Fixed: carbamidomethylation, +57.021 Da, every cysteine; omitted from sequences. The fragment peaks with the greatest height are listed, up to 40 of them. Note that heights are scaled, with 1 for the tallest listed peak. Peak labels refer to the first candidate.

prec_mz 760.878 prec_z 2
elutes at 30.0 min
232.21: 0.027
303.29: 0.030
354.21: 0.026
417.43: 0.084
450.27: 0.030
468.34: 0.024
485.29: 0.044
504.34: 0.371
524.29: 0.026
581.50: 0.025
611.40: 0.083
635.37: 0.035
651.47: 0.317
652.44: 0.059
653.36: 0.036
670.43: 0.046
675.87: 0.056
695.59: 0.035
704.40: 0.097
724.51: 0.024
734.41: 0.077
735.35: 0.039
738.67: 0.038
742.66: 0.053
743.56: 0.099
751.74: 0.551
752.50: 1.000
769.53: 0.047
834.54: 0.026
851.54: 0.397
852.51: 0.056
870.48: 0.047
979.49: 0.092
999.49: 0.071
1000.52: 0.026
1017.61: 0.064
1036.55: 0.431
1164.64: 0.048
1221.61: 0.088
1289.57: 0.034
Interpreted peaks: 232.21 -> y2 | 303.29 -> y3 | 417.43 -> y4 or y8-H2O++ | 468.34 -> b5-NH3 | 485.29 -> b5 | 504.34 -> y5 | 524.29 -> b6-H2O | 611.40 -> y12++ | 651.47 -> y6 | 670.43 -> b7 | 675.87 -> y13++ | 704.40 -> y14++ | 734.41 -> y7-H2O | 751.74 -> prec-H2O++ | 752.50 -> y7 | 769.53 -> b8 | 834.54 -> y8-NH3 | 851.54 -> y8 | 870.48 -> b9 | 979.49 -> y9 | 999.49 -> b10-H2O | 1017.61 -> b10 | 1036.55 -> y10 | 1164.64 -> y11 | 1221.61 -> y12 | 1289.57 -> b13
Match: IGEGQGQVTFSNAGR, 99%
Mods: none | Calculated monoisotopic mass: 1519.7379 Da | Matched intensity: 88% | Bonds covered: 12 of 14 | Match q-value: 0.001 | Measured neutral mass: 1519.741 Da

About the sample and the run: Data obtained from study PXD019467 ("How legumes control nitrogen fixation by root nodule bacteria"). Material from Rhizobium johnstonii 3841 was analysed. Sample details: strain: 3841; material: bacterial cells (nodule bacteroids mixed with free-living cells); mix: unlabelled pea nodule bacteroids vs 15N-labelled free-living cells (AMS with succinate). The digesting enzyme was trypsin. MS instrument: LTQ Orbitrap | fragmentation: CID. Fragment tolerance: 0.5 m/z.